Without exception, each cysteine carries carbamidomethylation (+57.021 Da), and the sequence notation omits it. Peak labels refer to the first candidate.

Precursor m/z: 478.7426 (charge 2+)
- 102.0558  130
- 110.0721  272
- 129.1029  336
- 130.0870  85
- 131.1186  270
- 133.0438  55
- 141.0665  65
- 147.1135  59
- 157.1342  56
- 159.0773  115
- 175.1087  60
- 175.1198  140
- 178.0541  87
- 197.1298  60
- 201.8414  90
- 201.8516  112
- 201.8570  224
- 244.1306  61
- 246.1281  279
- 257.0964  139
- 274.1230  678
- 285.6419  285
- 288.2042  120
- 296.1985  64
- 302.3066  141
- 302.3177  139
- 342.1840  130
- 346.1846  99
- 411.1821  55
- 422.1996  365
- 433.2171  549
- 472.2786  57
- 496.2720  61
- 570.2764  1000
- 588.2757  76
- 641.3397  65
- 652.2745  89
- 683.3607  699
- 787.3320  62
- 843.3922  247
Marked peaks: 175.1198 y1 +R | 346.1846 y3 +NG | 433.2171 y4 +S | 570.2764 y5 +H | 285.6419 y5++ | 683.3607 y6 +I | 342.1840 y6++ | 843.3922 y7 +C | 422.1996 y7++ | 274.1230 b2 +IC | 246.1281 a2 | 411.1821 int. CIH | 110.0721 imm(H) | 133.0438 imm(C(cam))
Proposed sequence: ICIHSNGR - 99%
PTMs: only the fixed ones; Elemental formula: C38H65N15O12S; Intensity explained: 63%; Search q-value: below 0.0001; Measured neutral mass: 955.471 Da; Order not shown by the fragments: N6-G7

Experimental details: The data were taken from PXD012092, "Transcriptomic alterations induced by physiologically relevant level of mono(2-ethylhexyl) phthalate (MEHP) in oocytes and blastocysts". The origin of the sample is Bos taurus. Recorded for this sample: material: in vitro matured oocytes (pool of 200). Protein digestion was performed with trypsin. Measured on Q Exactive.